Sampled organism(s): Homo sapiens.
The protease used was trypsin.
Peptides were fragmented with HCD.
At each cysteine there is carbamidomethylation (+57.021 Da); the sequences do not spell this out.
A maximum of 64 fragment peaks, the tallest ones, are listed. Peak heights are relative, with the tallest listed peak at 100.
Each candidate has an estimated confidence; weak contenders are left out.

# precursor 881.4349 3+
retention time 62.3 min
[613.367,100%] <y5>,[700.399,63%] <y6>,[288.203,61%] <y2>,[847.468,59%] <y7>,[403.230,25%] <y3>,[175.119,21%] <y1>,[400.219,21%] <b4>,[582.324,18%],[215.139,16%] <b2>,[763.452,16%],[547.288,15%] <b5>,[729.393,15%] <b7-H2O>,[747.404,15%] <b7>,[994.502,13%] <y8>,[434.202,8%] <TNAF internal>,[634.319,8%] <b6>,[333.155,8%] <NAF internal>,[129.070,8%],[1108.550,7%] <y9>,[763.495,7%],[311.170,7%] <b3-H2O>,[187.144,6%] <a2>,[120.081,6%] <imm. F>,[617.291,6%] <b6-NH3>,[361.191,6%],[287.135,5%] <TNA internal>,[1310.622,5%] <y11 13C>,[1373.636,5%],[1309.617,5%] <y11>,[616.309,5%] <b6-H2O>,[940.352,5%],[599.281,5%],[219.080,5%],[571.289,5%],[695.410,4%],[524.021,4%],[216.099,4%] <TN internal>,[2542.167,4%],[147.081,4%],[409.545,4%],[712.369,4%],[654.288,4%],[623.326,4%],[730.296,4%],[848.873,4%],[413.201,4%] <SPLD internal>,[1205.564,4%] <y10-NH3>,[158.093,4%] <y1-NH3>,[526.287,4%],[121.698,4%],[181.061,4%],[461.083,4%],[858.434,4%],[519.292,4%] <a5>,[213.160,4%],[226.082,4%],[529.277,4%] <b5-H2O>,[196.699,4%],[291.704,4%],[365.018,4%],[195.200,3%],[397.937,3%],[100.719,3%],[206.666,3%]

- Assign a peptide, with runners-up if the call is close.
  ITNAFSIIETENSNNM[Oxidation]FSPLDLR
Estimated confidence: 0.99

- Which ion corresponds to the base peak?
  m/z 613.367 is identified as y5, representing the last 5 residues (PLDLR), charge 1+.

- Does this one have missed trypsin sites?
  It has none.